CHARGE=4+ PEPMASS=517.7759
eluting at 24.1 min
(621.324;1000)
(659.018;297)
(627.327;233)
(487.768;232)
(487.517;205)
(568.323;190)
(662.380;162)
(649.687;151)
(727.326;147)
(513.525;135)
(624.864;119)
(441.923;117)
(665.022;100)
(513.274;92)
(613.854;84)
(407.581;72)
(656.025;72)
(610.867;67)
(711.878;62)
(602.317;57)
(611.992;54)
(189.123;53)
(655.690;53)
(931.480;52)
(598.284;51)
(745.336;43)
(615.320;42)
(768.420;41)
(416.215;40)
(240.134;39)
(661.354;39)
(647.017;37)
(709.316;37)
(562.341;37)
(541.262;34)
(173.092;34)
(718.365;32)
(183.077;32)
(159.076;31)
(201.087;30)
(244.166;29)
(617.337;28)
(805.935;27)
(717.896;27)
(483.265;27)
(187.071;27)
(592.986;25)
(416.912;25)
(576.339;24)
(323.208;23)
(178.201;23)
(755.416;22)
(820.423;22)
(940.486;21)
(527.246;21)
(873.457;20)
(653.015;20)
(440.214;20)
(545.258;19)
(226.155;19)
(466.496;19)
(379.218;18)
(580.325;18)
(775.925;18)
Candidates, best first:
- EAEKTGEPPKKVDRWAGLG, probability 0.99
Molecular formula: C91H146N26O29; Monoisotopic mass: 2067.0749 Da; Precursor mass error: -0.2 ppm; Bond coverage: 10 of 18; Protein match: Ribulose bisphosphate carboxylase/oxygenase activase, chloroplastic (LOC112292188, A0A2K1JCZ6); Location: 59-77; Measured neutral mass: 2067.074 Da; Stretches of unproven order: G6-E7, P9-K11, V12-G17
Ion assignments: 189.123 [y2], 873.457 [y8], 613.854 [y11++], 662.380 [y12++], 441.923 [y12+++], 755.416 [y14++], 805.935 [y15++], 580.325 [y16+++], 647.017 [y18+++], 201.087 [b2], 745.336 [b7], 940.486 [b17++], 627.327 [b17+++], 665.022 [b18+++], 717.896 [y13-H2O++], 183.077 [b2-H2O], 440.214 [b4-H2O], 541.262 [b5-H2O], 598.284 [b6-H2O], 727.326 [b7-H2O], 931.480 [b17-H2O++], 173.092 [a2], 513.274 [precursor-H2O++++], 513.525 [precursor-NH3++++], 323.208 [internal PPK], 416.215 [internal EKTG]

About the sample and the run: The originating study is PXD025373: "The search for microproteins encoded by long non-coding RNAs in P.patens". The material is from Physcomitrium patens. Peptidomic mass spectrometry of the moss Physcomitrella patens was used to validate translation of small open reading frames predicted in long non-coding RNAs. Experimental condition: material: gametophore; extract: endogenous peptides. Prep note: protease digestion skipped. Mass spectrometer: Q Exactive HF. Fragmentation method: HCD.